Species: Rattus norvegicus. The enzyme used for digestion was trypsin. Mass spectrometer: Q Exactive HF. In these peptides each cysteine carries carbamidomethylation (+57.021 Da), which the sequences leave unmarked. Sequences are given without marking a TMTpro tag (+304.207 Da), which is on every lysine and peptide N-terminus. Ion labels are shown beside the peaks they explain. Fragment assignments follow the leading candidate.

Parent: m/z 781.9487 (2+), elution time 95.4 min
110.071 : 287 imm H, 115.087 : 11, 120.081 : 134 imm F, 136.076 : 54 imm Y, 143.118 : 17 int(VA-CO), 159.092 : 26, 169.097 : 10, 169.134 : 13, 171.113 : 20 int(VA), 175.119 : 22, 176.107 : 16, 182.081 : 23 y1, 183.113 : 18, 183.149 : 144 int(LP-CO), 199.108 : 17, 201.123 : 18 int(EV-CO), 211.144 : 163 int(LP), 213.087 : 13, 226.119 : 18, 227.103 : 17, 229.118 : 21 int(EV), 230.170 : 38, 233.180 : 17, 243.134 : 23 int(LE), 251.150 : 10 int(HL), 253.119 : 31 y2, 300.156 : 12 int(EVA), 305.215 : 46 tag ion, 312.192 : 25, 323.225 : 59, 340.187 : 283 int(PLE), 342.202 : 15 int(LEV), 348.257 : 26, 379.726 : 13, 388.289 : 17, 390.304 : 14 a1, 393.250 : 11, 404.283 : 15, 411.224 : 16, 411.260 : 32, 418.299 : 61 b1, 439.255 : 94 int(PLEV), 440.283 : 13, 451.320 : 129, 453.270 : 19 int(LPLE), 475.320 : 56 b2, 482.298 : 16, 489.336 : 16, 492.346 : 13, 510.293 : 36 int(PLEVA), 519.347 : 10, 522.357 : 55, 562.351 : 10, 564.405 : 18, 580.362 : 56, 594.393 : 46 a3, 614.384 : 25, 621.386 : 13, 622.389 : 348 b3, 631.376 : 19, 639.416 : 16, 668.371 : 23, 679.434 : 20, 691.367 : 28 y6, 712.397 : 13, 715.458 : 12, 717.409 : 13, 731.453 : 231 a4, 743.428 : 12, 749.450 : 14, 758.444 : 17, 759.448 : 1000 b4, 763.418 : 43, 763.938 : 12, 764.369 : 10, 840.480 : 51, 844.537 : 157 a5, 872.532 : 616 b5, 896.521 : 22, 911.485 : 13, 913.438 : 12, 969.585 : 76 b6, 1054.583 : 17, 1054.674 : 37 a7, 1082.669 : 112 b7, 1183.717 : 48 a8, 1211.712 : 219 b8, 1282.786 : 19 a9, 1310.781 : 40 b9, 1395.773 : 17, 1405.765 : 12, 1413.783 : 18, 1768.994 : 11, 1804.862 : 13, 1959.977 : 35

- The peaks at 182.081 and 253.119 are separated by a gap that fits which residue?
  With a residue mass of 71.037, alanine (A) matches the gap of 71.038.

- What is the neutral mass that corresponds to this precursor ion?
  Computed: 1561.883 Da. Method: (m/z − 1.00728) × 2.

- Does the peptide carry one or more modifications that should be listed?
  Negative.

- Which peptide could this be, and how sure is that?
  LGFHLPLEVAY (99%)